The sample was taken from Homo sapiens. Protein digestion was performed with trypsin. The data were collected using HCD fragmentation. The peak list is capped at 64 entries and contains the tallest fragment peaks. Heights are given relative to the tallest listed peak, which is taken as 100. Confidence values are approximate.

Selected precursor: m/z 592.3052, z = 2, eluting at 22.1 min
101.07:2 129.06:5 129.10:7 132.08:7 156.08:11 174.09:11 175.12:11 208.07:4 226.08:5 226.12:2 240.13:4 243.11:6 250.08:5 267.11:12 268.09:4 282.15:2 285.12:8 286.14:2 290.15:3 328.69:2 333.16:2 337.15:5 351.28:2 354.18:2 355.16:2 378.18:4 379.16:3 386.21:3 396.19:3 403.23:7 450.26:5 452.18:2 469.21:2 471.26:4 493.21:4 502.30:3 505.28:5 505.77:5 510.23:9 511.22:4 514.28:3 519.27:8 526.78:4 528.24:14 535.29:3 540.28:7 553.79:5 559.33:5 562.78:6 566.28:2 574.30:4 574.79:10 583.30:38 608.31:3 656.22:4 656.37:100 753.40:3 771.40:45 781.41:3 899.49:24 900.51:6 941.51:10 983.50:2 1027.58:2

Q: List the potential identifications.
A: [Acetyl]-NQKDPGVLDR
Probability correct: 0.99

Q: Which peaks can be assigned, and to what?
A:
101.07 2 imm Q
129.06 5 a1
129.10 7 ?
132.08 7 ?
156.08 11 ?
174.09 11 ?
175.12 11 y1
208.07 4 ?
226.08 5 ?
226.12 2 ?
240.13 4 ?
243.11 6 ?
250.08 5 ?
267.11 12 b2-H2O
268.09 4 b2-NH3
282.15 2 ?
285.12 8 b2
286.14 2 ?
290.15 3 y2
328.69 2 y6(2+)
333.16 2 ?
337.15 5 ?
351.28 2 ?
354.18 2 ?
355.16 2 ?
378.18 4 ?
379.16 3 ?
386.21 3 y7(2+)
396.19 3 b3-NH3
403.23 7 y3
450.26 5 y8(2+)
452.18 2 ?
469.21 2 ?
471.26 4 ?
493.21 4 ?
502.30 3 y4
505.28 5 y9-H2O(2+)
505.77 5 y9-NH3(2+)
510.23 9 b4-H2O
511.22 4 b4-NH3
514.28 3 y9(2+)
519.27 8 ?
526.78 4 ?
528.24 14 b4
535.29 3 ?
540.28 7 ?
553.79 5 ?
559.33 5 y5
562.78 6 ?
566.28 2 ?
574.30 4 ?
574.79 10 ?
583.30 38 prec-H2O(2+)
608.31 3 ?
656.22 4 ?
656.37 100 y6
753.40 3 y7-H2O
771.40 45 y7
781.41 3 ?
899.49 24 y8
900.51 6 ?
941.51 10 ?
983.50 2 ?
1027.58 2 ?

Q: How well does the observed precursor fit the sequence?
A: Expected m/z 592.3069; deviation -2.9 ppm.

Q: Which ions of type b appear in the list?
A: b2 and b4.

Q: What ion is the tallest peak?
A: That peak, m/z 656.37, is y6: the last 6 residues (PGVLDR), charge 1+.

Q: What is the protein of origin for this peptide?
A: Protein S100-A11 (S100A11, P31949), residues 53 to 62.